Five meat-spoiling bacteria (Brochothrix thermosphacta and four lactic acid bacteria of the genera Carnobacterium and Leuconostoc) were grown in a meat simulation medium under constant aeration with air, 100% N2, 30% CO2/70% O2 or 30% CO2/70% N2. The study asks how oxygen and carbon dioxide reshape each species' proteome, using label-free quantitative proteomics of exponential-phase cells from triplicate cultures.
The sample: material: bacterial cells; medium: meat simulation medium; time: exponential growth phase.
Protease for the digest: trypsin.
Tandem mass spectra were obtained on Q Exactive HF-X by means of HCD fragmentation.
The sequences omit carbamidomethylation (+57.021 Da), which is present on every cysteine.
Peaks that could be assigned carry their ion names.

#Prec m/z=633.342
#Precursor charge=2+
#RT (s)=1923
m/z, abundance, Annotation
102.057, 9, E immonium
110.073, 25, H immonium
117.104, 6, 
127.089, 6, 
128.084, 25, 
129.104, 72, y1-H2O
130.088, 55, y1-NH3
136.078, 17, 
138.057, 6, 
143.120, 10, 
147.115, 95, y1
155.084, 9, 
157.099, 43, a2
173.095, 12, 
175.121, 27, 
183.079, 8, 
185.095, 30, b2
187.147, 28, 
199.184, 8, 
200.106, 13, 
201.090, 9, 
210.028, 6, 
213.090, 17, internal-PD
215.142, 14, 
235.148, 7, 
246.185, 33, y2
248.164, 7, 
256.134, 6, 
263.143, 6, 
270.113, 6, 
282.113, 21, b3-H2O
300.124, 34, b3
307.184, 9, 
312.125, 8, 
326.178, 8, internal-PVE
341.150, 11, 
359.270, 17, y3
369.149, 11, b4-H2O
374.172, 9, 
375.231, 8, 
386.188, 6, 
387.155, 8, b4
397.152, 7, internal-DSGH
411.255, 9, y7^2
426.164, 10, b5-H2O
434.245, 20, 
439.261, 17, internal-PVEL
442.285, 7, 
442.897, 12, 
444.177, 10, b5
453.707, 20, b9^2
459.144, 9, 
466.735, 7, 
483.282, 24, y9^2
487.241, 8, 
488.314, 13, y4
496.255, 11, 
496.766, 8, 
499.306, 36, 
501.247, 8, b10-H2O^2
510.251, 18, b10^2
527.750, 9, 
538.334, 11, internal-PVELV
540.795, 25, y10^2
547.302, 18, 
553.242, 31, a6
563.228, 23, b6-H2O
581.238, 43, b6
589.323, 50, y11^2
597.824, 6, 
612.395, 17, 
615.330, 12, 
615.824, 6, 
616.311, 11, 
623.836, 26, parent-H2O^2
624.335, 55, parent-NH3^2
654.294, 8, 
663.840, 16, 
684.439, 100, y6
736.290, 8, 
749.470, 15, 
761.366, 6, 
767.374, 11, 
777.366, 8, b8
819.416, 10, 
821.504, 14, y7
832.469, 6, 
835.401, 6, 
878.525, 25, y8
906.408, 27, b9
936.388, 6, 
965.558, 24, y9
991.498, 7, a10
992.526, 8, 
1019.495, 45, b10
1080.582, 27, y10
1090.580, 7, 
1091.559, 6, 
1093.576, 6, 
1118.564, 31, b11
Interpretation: SPDSGHPVELVK with an M+1 precursor
Estimated probability: 90%
PTMs: none; Intensity explained: 66%; Bonds covered: 10 of 11; Measured neutral mass: 1264.669 Da (M+1 peak); Order not shown by the fragments: P7-V8